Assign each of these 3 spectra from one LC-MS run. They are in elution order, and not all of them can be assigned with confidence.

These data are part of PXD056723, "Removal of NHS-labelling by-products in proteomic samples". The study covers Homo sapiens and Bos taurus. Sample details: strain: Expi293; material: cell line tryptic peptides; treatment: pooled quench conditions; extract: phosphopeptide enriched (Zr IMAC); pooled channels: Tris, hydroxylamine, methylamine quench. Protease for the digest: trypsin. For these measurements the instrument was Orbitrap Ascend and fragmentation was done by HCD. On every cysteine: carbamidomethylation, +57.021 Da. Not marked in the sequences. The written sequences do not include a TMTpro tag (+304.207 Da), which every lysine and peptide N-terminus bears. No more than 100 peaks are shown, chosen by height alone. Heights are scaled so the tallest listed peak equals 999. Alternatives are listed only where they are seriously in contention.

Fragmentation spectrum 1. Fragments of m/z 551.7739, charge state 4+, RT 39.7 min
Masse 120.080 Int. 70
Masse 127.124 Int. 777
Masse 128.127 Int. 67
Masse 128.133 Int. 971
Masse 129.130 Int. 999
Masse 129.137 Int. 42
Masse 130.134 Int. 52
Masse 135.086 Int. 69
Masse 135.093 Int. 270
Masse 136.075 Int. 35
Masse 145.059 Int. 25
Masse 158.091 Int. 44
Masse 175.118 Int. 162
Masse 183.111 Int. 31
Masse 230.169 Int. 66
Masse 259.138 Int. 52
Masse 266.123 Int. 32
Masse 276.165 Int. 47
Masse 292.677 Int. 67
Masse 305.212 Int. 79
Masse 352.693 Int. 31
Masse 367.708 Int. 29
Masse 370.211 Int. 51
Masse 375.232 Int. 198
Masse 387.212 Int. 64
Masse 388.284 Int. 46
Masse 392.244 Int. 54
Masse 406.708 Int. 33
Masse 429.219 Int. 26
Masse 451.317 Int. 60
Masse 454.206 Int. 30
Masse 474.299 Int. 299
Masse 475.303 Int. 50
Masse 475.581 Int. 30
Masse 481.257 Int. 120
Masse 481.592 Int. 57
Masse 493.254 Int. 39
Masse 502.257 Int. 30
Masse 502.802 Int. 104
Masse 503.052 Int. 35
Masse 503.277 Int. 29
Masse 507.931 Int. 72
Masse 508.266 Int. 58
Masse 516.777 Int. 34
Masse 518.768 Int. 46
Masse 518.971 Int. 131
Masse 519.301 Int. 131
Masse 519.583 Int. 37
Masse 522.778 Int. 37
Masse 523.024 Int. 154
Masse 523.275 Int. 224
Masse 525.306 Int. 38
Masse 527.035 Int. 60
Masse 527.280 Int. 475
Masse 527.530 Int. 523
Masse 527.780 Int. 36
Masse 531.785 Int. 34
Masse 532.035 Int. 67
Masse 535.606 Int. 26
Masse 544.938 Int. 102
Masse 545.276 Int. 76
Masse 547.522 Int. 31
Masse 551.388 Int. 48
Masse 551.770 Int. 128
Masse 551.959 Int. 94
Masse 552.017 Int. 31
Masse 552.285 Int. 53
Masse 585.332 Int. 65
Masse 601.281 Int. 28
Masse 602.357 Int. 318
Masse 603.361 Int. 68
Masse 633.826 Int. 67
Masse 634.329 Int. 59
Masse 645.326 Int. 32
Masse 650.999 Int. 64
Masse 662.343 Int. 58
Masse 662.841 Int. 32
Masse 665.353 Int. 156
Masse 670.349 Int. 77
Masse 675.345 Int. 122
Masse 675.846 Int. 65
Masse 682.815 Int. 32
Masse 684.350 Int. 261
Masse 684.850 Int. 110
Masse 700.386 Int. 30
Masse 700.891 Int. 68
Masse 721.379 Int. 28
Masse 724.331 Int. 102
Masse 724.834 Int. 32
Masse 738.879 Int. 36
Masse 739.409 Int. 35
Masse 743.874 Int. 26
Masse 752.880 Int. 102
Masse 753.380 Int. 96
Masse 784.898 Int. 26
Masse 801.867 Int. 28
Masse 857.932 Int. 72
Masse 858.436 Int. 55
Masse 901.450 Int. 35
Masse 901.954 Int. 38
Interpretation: SFGS[Phospho]PNRAYTHQVVTR [near certain, 99%]
Elemental formula: C87[13C]7H148N27[15N]2O30P
Mass error: -8.8 ppm
Cleavages seen: 10 of 15
Precursor neutral mass: 2203.066 Da
Peak labels: 129.13 [reporter ion] | 128.13 [reporter ion] | 127.12 [reporter ion] | 527.53 [precursor-H3PO4++++ 13C] | 527.28 [precursor-H3PO4++++] | 602.36 [y(5)] | 474.30 [y(4)] | 684.35 [b(10)-H3PO4++] | 375.23 [y(3)] | 175.12 [y(1)] | 665.35 [b(4)-H3PO4] | 551.77 [precursor++++] | 481.26 [y(12)+++] | 684.85 [b(10)-H3PO4++ 13C] | 752.88 [b(11)-H3PO4++] | 724.33 [b(10)-H2O++] | 753.38 [b(11)-H3PO4++ 13C] | 305.21 [cleaved tag] | 857.93 [y(15)-H3PO4++] | 120.08 [imm. F] | 603.36 [y(5) 13C] | 633.83 [b(9)-H3PO4++] | 128.13 [reporter ion] | 292.68 [y(5)-H2O++] | 585.33 [y(5)-NH3] | 634.33 [b(9)-H3PO4++ 13C] | 481.59 [y(12)+++ 13C] | 858.44 [y(15)-H3PO4++ 13C] | 392.24 [b(1)] | 130.13 [reporter ion] | 259.14 [y(2)-NH3] | 370.21 [y(6)++] | 475.30 [y(4) 13C] | 276.17 [y(2)] | 158.09 [y(1)-NH3] | 129.14 [reporter ion] | 527.78 [precursor-H3PO4++++ 13C2] | 136.08 [imm. Y] | 739.41 [y(6)] | 516.78 [b(7)-H3PO4++] | 724.83 [b(10)-H2O++ 13C] | 266.12 [internal HQ] | 682.82 [b(9)++] | 547.52 [precursor-NH3++++] | 552.02 [precursor++++ 13C] | 721.38 [y(12)++] | 601.28 [b(8)++] | 801.87 [b(11)++]

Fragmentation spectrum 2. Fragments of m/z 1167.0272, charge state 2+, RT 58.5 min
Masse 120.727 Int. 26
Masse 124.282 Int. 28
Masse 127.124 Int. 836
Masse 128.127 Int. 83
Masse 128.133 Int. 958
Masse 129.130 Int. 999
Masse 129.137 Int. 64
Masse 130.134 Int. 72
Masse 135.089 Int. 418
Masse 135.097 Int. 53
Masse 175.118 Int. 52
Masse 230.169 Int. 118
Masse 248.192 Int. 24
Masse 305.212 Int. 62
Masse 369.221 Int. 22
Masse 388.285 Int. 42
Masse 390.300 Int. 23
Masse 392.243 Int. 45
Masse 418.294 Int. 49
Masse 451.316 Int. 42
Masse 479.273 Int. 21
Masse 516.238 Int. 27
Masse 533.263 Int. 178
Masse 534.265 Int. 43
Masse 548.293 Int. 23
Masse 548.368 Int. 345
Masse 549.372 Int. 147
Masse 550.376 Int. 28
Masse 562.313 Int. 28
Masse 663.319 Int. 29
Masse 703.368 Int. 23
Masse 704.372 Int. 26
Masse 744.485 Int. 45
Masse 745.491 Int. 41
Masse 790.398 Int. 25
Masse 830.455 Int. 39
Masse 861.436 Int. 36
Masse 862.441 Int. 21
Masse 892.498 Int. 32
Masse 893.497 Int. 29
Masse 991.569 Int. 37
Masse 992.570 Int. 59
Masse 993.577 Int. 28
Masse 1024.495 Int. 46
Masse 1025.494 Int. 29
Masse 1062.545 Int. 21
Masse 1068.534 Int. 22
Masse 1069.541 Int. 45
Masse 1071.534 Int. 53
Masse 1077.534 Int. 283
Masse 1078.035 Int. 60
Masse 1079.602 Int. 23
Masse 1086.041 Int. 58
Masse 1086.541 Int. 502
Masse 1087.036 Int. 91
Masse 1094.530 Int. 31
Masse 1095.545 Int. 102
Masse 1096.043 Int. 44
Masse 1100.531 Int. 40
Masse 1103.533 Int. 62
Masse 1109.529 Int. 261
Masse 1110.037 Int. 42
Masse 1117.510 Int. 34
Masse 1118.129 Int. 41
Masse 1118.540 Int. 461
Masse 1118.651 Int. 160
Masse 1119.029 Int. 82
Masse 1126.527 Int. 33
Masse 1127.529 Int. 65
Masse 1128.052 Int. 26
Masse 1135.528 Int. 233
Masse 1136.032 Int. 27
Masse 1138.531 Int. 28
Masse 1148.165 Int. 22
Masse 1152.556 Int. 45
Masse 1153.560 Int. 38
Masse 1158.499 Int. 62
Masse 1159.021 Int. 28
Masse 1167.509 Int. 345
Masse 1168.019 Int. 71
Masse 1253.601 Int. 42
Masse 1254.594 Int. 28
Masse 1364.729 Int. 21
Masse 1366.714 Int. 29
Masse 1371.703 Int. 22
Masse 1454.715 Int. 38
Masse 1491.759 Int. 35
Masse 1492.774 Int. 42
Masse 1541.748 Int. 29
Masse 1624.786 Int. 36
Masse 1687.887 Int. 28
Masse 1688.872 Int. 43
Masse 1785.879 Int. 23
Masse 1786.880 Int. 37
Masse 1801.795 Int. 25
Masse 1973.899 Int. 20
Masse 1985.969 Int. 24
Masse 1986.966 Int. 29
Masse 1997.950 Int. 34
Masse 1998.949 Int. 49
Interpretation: SSS[Phospho]M[Oxidation]SSLTGAYASGIPSSSR [toss-up, 45%] or SSSM[Oxidation]SS[Phospho]LTGAYASGIPSSSR [long shot, 25%] or SSSM[Oxidation]S[Phospho]SLTGAYASGIPSSSR [long shot, 20%]
Positional isomers that this scan does not fully resolve.
Precursor neutral mass: 2332.040 Da
Peak labels for the first candidate: 129.13 [reporter ion] | 128.13 [reporter ion] | 127.12 [reporter ion] | 1135.53 [y(12)-NH3] | 533.26 [y(5)] | 128.13 [reporter ion] | 130.13 [reporter ion] | 129.14 [reporter ion] | 305.21 [cleaved tag] | 175.12 [y(1)] | 1024.50 [y(10)] | 1152.56 [y(12)] | 392.24 [b(1)] | 534.27 [y(5) 13C] | 1253.60 [y(13)] | 1153.56 [y(12) 13C] | 861.44 [y(9)] | 1025.49 [y(10) 13C] | 1254.59 [y(13) 13C] | 516.24 [y(5)-NH3] | 790.40 [y(8)] | 703.37 [y(7)] | 548.29 [b(3)-H3PO4] | 479.27 [b(2)] | 862.44 [y(9) 13C]

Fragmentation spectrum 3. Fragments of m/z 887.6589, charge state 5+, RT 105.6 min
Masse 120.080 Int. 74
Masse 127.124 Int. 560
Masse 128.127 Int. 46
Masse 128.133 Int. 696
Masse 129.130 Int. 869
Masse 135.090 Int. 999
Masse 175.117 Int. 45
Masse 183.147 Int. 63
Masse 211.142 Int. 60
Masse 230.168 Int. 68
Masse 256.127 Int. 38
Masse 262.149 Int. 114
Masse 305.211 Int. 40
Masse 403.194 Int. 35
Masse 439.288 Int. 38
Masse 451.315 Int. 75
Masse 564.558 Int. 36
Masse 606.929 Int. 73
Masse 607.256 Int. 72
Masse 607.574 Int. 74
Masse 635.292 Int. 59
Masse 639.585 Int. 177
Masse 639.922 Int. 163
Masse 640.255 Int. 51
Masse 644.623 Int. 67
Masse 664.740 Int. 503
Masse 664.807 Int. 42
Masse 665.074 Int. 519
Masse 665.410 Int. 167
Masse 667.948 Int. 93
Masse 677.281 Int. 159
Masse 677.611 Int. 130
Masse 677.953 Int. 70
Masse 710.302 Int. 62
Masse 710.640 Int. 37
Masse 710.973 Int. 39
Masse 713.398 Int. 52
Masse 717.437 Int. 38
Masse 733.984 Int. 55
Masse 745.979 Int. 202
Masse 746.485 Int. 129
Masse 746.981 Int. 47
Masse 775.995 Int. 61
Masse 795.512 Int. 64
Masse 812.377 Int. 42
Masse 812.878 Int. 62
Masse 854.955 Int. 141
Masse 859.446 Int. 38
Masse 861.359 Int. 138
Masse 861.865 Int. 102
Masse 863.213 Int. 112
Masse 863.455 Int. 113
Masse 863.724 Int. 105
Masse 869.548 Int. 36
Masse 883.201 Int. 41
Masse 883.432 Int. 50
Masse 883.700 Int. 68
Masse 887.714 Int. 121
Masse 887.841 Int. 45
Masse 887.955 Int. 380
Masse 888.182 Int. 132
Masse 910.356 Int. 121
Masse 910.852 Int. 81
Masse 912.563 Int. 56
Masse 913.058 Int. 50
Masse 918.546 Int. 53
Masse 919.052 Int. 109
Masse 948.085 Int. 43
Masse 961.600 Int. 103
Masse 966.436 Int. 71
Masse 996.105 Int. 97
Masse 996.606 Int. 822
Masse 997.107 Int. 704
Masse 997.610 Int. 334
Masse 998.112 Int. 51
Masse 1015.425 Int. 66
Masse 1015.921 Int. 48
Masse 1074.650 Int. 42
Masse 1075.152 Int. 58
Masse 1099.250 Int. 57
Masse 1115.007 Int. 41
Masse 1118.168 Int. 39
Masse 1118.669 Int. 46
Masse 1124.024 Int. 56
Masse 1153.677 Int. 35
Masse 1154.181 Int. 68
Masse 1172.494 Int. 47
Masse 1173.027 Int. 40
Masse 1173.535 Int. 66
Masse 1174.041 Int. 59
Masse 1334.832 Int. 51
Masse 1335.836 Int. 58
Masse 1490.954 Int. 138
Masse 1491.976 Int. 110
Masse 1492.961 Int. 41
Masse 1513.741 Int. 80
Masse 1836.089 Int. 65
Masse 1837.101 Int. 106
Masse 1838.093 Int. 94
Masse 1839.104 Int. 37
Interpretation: RHDS[Phospho]SGSGHS[Phospho]AFEPLVASGVPASFVPKPGSLKR [long shot, 20%] or RHDSS[Phospho]GSGHS[Phospho]AFEPLVASGVPASFVPKPGSLKR [long shot, 20%] or RHDSSGS[Phospho]GHS[Phospho]AFEPLVASGVPASFVPKPGSLKR [long shot, 15%] or RHDS[Phospho]SGS[Phospho]GHSAFEPLVASGVPASFVPKPGSLKR [long shot, 15%] or something unlisted [long shot, 30%]
Positional isomers that this scan does not fully resolve.
Precursor neutral mass: 4433.258 Da
Peak labels for the first candidate: 129.13 [reporter ion] | 996.61 [y(13)++] | 997.11 [y(13)++ 13C] | 128.13 [reporter ion] | 127.12 [reporter ion] | 665.07 [y(13)+++ 13C] | 664.74 [y(13)+++] | 997.61 [y(13)++ 13C2] | 745.98 [y(8)++] | 639.59 [b(14)+++] | 665.41 [y(13)+++ 13C2] | 639.92 [b(14)+++ 13C] | 677.28 [b(15)+++] | 1490.95 [y(8)] | 861.36 [b(13)-H3PO4++] | 677.61 [b(15)+++ 13C] | 746.49 [y(8)++ 13C] | 910.36 [b(13)++] | 961.60 [y(6)] | 861.87 [b(13)-H3PO4++ 13C] | 910.85 [b(13)++ 13C] | 120.08 [imm. F] | 966.44 [b(15)-H3PO4++] | 1154.18 [y(17)++ 13C] | 1015.43 [b(15)++] | 795.51 [y(9)++] | 183.15 [internal PL-CO] | 710.30 [b(16)+++] | 211.14 [internal PL] | 1075.15 [y(15)++ 13C] | 912.56 [y(11)++] | 733.98 [b(17)+++] | 713.40 [b(3)] | 998.11 [y(13)++ 13C3] | 640.26 [b(14)+++ 13C2] | 913.06 [y(11)++ 13C] | 1015.92 [b(15)++ 13C] | 1172.49 [b(19)++] | 746.98 [y(8)++ 13C2] | 1118.67 [y(16)++ 13C] | 128.13 [reporter ion] | 175.12 [y(1)] | 948.09 [y(12)++] | 1074.65 [y(15)++] | 305.21 [cleaved tag] | 710.97 [b(16)+++ 13C2] | 1118.17 [y(16)++] | 256.13 [internal PAS] | 710.64 [b(16)+++ 13C] | 403.19 [internal PASF] | 1153.68 [y(17)++]